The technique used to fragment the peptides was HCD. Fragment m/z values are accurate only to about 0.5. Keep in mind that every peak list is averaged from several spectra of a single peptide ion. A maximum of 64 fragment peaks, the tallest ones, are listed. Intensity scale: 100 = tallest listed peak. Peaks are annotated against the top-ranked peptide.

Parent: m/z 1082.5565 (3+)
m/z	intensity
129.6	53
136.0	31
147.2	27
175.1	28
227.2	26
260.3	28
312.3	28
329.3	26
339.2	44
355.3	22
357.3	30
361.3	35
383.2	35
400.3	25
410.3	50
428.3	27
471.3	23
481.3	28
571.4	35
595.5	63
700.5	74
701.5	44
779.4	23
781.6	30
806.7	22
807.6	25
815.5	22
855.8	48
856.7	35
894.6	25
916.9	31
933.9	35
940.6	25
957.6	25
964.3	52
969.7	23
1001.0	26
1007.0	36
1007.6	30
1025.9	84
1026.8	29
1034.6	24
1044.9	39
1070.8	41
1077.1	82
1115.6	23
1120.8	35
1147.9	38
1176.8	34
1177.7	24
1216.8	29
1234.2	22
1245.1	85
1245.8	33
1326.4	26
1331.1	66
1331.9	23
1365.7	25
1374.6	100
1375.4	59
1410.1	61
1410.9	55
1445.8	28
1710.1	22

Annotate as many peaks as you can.
y1 +K 147.2 | y2 +L 260.3 | y3 +T 361.3 | y5 +SF 595.5 | y7 +AD 781.6 | y8 +L 894.6 | y9 +L 1007.6 | y16 1710.1 | y16²⁺ 855.8 | y17²⁺ +R 933.9 | y21²⁺ 1147.9 | y23²⁺ +GH 1245.1 | y25²⁺ +GD 1331.1 | y26²⁺ +S 1374.6 | y26³⁺ 916.9 | y27²⁺ +A 1410.1 | y28³⁺ +A 964.3 | y30³⁺ +GA 1007.0 | y32³⁺ +GG 1044.9 | b6 357.3 | b7 +A 428.3 | b12 815.5 | b24²⁺ 1070.8 | b26²⁺ +VL 1176.8 | b29²⁺ +LAD 1326.4 | b6-H2O 339.2 | b7-H2O 410.3 | b8-H2O 481.3 | a6 329.3 | y19²⁺ or y31³⁺ 1025.9 | y26-H2O²⁺ or y26-NH3²⁺ 1365.7

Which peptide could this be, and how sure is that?
GGGGGAAASGDGHEDLARPPPLQAVLLADSFTLK (confidence 0.99)

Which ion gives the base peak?
The ion observed at m/z 1374.6 is y26²⁺. It represents the last 26 residues (SGDGHEDLARPPPLQAVLLADSFTLK), charge 2+.

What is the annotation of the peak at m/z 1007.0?
The annotation at m/z 1007.0 is y30³⁺, which stands for the last 30 residues (GAAASGDGHEDLARPPPLQAVLLADSFTLK), charge 3+.